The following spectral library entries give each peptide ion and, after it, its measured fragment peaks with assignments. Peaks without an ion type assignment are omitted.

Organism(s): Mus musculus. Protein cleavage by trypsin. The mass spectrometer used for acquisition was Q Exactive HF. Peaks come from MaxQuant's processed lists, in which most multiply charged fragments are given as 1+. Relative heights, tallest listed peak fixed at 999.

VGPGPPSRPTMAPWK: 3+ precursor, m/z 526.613
```
127.087 <219> (int GP-CO)
129.103 <458> (a2)
130.087 <179> (y1-NH3)
147.113 <295> (y1)
155.082 <325> (int GP)
157.098 <66> (b2)
212.104 <74> (int GPG)
256.145 <59> (int PW-CO)
284.140 <129> (int PW)
333.193 <41> (y2)
430.246 <252> (y3)
1170.612 <458> (y10)
1267.665 <999> (y11)
1324.687 <921> (y12)
1421.740 <430> (y13)
1460.750 <63> (y14-H2O)
1478.761 <257> (y14)
```
Estimated confidence: confident